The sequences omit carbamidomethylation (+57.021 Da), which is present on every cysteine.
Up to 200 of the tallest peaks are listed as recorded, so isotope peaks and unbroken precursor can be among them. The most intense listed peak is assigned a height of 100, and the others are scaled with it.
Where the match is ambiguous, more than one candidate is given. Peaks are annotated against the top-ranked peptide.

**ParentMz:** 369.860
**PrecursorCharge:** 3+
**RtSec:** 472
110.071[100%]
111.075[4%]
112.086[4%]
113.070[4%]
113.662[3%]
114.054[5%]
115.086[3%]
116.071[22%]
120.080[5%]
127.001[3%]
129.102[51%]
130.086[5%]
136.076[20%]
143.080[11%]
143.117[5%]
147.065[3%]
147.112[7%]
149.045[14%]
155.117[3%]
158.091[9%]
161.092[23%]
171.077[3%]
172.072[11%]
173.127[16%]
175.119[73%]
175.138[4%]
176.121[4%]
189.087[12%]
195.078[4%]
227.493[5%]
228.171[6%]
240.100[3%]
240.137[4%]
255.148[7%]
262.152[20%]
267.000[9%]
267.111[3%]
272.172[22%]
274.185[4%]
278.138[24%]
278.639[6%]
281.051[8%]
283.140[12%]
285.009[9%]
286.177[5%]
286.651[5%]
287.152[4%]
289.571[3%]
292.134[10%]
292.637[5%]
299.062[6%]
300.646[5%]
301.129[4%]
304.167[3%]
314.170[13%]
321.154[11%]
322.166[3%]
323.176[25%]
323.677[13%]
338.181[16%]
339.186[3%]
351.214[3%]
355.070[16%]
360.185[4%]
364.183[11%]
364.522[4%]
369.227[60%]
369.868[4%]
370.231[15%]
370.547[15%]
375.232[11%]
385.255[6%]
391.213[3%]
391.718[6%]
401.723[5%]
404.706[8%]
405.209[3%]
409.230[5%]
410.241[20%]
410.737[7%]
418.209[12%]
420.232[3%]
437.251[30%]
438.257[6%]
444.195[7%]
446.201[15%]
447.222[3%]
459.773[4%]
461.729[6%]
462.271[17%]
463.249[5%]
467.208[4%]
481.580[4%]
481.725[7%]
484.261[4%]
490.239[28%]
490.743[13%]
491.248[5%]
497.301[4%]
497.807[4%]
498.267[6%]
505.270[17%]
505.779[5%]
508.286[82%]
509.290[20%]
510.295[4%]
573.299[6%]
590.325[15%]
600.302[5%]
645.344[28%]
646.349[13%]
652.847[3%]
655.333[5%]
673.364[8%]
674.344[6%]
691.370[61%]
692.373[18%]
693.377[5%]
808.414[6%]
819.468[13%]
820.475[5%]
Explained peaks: 175.119 is y1 +R, 338.181 is y2 +Y, 437.251 is y3 +V, 508.286 is y4 +A, 645.344 is y5 +H, 323.176 is y5^2+, 808.414 is y6 +Y, 404.706 is y6^2+, 461.729 is y7^2+ +N, 490.239 is y8^2+ +G, 300.646 is b5^2+, 158.091 is y1-NH3, 321.154 is y2-NH3, 481.725 is y8-NH3^2+, 283.140 is b3-NH3, 446.201 is b4-NH3, 292.134 is b5-NH3^2+, 272.172 is a3, 364.183 is precursor-NH3^3+, 172.072 is internal-GN, 301.129 is internal-YH, 110.071 is Imm-H, 112.086 is Imm-R-NH3, 136.076 is Imm-Y, 111.075 is Imm-H isotope, 176.121 is y1 isotope, 292.637 is b5-NH3^2+ isotope, 323.677 is y5^2+ isotope, 339.186 is y2 isotope, 405.209 is y6^2+ isotope, 438.257 is y3 isotope, 490.743 is y8^2+ isotope, 491.248 is y8^2+ 2nd isotope, 509.290 is y4 isotope, 510.295 is y4 2nd isotope, 646.349 is y5 isotope
Ranked matches:
#1 KGNYHAVYR, 99%
Mods: none | Molecular formula: C50H74N16O13 | Monoisotopic mass: 1106.5621 Da | Intensity explained: 45% | Bond coverage: 8 of 8 | Measured neutral mass: 1106.558 Da | Stretches of unproven order: none

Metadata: The material is from Bos taurus. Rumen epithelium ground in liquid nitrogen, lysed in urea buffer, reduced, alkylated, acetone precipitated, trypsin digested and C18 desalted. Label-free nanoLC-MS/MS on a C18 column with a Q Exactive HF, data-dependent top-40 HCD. Sample details: strain: Holstein; material: rumen epithelium. The protease used was trypsin. Fragmentation: HCD; instrument: Q Exactive HF.